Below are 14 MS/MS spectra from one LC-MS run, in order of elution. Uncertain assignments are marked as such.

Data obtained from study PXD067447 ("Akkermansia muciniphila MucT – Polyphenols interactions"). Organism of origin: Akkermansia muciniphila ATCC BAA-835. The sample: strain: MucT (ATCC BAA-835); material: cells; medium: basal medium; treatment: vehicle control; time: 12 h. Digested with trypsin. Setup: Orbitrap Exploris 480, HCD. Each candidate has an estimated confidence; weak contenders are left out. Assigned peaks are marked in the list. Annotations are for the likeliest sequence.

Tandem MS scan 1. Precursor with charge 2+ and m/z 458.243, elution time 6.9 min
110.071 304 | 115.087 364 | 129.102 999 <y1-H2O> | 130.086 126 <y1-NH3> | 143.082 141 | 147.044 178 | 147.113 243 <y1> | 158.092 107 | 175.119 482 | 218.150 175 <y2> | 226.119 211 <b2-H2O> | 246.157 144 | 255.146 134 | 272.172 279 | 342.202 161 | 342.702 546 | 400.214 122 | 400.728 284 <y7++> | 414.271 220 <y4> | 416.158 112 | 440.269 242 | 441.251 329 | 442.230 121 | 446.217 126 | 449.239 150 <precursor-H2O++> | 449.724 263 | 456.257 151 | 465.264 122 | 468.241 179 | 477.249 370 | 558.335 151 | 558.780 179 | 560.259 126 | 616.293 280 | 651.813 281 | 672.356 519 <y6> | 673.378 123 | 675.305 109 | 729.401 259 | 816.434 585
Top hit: DKEEPVAK (0.99)
PTMs: none; Molecular formula: C39H66N10O15; Matched intensity: 29%; Species: Akkermansia muciniphila

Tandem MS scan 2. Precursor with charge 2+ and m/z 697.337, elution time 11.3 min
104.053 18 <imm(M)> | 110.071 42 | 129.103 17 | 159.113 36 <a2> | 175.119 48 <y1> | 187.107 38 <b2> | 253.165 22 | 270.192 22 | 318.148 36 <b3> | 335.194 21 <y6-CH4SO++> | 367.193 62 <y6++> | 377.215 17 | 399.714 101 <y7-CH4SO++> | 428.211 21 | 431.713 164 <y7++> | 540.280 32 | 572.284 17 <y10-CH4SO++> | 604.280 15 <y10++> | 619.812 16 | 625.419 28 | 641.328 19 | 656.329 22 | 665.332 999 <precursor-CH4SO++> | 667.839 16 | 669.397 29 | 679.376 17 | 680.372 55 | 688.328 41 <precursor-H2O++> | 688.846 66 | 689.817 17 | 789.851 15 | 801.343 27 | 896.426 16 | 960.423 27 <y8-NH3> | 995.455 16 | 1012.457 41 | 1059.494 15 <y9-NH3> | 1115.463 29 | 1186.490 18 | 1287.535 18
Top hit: SVMVDEGPTM[Oxidation]RR (0.90)
PTMs: oxidation on M10; Molecular formula: C55H96N18O20S2; Matched intensity: 72%; Species: Akkermansia muciniphila

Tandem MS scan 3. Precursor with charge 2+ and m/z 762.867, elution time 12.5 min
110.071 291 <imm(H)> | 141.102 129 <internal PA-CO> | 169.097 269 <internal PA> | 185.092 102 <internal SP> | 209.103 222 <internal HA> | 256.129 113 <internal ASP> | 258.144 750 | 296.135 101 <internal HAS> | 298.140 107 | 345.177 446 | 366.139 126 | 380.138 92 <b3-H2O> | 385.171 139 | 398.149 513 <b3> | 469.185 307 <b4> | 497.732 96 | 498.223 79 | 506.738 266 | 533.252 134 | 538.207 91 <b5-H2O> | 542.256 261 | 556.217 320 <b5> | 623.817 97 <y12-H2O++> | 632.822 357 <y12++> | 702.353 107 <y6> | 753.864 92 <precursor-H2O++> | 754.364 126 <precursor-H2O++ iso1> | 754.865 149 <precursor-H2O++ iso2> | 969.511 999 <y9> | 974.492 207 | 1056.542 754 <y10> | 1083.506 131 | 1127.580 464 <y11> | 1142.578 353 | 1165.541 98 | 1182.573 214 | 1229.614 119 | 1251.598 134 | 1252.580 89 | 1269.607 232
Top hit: MEHASPAVNVENAR (0.90)
PTMs: none; Molecular formula: C62H101N21O22S; Matched intensity: 59%; Species: Akkermansia muciniphila

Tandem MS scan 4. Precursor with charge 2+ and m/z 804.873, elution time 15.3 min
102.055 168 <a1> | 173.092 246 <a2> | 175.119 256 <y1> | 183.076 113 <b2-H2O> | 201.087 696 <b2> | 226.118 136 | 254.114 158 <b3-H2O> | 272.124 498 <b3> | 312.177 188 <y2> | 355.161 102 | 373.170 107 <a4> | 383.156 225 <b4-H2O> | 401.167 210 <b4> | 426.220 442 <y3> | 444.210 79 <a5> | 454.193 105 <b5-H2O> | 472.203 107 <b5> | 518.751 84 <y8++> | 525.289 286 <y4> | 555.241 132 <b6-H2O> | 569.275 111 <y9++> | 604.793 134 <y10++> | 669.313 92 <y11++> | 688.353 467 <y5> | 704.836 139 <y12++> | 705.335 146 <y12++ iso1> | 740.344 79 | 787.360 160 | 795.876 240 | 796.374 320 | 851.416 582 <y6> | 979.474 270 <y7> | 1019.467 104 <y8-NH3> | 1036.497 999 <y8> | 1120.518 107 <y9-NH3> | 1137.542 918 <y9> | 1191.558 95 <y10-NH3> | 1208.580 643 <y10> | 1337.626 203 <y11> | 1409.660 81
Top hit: EAAEATGQYYVNHR (0.99)
PTMs: none; Molecular formula: C69H101N21O24; Matched intensity: 89%; Species: Akkermansia muciniphila

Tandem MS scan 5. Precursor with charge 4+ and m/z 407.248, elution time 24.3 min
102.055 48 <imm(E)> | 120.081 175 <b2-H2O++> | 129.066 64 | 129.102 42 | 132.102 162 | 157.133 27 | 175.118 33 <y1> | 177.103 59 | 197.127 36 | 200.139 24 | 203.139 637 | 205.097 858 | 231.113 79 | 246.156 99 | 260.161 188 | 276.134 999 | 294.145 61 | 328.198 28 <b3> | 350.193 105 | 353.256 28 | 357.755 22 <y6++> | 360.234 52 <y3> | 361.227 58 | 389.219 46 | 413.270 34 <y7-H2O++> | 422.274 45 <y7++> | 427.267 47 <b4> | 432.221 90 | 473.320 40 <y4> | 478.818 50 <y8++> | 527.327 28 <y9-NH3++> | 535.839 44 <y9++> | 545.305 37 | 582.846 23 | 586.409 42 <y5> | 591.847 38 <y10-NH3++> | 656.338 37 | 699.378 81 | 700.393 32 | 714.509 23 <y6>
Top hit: KQAVENLEKLLGKR (0.99)
PTMs: none; Molecular formula: C71H128N22O21; Matched intensity: 16%; Species: Akkermansia muciniphila

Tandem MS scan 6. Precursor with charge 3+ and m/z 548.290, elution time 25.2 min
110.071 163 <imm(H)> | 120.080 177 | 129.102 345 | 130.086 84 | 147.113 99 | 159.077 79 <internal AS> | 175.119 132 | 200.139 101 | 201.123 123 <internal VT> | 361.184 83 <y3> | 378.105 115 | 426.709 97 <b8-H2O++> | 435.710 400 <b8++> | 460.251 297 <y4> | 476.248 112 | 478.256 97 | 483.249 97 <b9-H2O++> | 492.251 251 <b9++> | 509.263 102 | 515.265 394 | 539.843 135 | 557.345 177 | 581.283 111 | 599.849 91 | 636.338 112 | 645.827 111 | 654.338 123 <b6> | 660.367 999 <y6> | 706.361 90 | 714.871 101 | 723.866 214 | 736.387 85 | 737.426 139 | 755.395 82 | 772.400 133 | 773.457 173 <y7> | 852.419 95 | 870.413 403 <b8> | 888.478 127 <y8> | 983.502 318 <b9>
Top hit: MKHASVTDLLSVREG (0.90)
PTMs: none; Molecular formula: C69H119N21O23S; Matched intensity: 52%; Species: Akkermansia muciniphila

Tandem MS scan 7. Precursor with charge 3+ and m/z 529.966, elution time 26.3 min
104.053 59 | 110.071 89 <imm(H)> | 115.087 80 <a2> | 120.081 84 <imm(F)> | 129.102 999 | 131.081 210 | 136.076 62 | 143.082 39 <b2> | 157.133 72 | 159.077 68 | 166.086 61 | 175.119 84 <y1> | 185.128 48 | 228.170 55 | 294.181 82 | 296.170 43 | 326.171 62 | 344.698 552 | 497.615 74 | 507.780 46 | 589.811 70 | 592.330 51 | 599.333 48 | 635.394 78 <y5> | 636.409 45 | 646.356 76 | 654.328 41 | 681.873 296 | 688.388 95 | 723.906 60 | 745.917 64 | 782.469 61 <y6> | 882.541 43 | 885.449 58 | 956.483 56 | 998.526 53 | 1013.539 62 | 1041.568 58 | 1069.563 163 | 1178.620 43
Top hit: AAGIEQHVFPHILR (0.45); alternatively AAGLEQHVFPHILR (0.45)
I/L variants: identical fragment masses.

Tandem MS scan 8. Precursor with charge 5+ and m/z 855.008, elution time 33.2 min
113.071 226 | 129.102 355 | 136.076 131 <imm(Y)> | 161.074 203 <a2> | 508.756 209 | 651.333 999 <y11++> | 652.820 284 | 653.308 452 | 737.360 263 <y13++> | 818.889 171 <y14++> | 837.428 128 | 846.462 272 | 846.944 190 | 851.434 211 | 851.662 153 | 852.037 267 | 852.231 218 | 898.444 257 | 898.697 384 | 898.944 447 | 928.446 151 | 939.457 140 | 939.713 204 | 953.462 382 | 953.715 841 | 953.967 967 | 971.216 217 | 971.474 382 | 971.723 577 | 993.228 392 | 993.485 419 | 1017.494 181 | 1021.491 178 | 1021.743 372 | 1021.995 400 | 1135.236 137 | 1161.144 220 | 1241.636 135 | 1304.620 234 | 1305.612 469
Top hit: GMNSAGYGMGKDQLGLIHDRDTVAFYGDPAWTARLDESR (0.60); alternatively something else (0.40)

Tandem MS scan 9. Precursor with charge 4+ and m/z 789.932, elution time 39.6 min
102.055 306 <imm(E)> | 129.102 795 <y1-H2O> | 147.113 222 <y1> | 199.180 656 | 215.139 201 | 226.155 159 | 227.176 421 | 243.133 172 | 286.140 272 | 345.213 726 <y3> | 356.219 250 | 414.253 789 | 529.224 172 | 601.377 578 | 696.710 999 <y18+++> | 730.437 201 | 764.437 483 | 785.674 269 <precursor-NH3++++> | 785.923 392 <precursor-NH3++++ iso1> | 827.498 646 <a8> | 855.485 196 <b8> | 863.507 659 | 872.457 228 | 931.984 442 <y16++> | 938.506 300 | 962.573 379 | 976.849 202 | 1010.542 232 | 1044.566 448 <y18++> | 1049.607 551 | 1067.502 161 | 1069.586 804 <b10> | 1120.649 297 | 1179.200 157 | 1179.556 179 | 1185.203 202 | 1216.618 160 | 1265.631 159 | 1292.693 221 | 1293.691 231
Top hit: KTGNILVEVDPKYFRPAEVEQLLGDPTK (0.60); alternatively something else (0.40)
Probably co-isolated: GDLGDASVVYPLLMK, charge 2, m/z 789.42; its peaks: 286.140 [b3]; 529.224 [b6]; 601.377 [y5]; 764.437 [y6]; 863.507 [y7]; 962.573 [y8]; 1049.607 [y9]; 1120.649 [y10]; 1292.693 [y12]

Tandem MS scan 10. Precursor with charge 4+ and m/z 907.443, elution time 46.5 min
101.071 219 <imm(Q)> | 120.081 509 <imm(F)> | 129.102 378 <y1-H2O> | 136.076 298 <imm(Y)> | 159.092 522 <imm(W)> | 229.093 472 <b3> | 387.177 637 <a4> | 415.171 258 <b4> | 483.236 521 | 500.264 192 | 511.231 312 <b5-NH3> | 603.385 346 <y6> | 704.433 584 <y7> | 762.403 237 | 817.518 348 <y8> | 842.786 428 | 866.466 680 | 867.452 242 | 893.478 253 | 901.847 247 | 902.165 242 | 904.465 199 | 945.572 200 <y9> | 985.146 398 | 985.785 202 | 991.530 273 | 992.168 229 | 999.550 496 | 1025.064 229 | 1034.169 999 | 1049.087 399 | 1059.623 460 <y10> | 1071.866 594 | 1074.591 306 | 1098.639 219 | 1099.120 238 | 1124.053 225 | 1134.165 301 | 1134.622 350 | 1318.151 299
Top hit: GGNWLFFGNPYKATDFCYEDELNQLTGTGKLK (0.60); alternatively something else (0.40)

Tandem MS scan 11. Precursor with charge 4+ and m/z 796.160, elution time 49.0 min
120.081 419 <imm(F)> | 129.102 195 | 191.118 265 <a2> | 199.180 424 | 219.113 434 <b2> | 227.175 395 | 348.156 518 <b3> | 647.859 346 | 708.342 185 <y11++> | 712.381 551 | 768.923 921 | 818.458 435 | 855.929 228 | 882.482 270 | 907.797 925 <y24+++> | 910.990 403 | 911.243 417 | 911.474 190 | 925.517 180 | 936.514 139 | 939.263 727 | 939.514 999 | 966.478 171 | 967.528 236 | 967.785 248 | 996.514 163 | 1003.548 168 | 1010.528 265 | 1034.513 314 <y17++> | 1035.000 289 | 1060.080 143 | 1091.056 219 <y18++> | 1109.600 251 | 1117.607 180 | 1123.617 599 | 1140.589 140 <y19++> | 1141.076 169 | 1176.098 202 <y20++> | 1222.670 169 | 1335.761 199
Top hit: FAELPSSVAVLHSLLSDGERFDEWHAIR (0.90)
PTMs: none; Molecular formula: C144H217N39O43; Matched intensity: 26%; Species: Akkermansia muciniphila

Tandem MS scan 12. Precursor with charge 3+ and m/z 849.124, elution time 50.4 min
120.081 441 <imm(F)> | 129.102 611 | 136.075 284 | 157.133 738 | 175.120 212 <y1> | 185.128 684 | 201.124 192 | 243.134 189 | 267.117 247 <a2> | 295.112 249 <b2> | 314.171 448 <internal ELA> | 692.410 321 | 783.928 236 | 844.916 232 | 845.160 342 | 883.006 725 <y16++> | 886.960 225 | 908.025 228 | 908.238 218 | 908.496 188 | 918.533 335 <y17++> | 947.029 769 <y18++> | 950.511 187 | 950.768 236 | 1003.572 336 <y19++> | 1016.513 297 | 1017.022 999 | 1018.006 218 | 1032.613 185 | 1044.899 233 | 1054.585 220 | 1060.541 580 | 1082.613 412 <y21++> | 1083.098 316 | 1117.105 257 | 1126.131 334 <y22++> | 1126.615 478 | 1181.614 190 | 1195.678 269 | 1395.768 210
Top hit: M[Oxidation]FSGTLGAPPTVAILDNLSRELAR (0.90)
PTMs: oxidation on M1; Molecular formula: C111H185N31O35S; Matched intensity: 32%; Species: Akkermansia muciniphila

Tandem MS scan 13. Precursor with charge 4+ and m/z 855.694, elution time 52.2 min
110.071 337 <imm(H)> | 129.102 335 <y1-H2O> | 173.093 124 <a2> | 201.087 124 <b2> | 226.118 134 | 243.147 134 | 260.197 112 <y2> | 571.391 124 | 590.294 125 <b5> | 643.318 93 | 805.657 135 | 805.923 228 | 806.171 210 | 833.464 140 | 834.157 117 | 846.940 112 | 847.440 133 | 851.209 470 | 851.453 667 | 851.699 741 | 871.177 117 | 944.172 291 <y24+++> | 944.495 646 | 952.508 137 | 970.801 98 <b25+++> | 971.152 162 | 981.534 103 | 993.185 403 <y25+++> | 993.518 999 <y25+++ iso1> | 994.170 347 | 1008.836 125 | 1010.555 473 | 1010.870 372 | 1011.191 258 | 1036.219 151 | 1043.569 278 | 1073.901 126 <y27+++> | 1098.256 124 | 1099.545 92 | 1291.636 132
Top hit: AENKFGVDFERIESLYEMAARELPNLHLK (0.60); alternatively something else (0.40)

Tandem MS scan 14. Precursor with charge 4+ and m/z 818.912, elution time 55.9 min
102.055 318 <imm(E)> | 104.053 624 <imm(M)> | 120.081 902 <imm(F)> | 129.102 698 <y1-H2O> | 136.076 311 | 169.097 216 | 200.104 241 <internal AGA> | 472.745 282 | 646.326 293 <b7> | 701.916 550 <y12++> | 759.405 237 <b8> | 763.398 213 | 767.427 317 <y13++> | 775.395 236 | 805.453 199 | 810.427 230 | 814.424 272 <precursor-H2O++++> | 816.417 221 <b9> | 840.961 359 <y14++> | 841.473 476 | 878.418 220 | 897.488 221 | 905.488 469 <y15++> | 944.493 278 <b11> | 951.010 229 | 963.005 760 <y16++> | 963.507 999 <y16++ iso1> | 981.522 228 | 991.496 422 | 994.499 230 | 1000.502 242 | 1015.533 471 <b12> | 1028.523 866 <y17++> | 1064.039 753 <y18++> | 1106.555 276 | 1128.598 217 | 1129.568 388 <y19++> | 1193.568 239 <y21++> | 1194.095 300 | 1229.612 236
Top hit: FGAEAGLLGAGAMAMDEFMGLGILERFKNQK (0.90)
PTMs: none; Molecular formula: C145H230N38O42S3; Matched intensity: 67%; Species: Akkermansia muciniphila